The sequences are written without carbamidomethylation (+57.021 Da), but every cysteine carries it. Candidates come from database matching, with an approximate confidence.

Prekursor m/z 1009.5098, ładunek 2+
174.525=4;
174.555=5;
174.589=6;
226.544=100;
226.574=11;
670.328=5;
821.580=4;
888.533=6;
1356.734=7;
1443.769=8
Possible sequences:
  DTGIGMSPEELTANLGTLAK (confidence 60%)
  something unlisted (confidence 40%)
Neutral mass: 2017.005 Da
Fragment ions:
mz,ion
888.53,y9
1356.73,y13
1443.77,y14

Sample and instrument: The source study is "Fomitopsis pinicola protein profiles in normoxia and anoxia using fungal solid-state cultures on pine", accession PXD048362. Organism: Fomitopsis pinicola. The digesting enzyme was trypsin. The mass spectrometer used for acquisition was Orbitrap Exploris 480.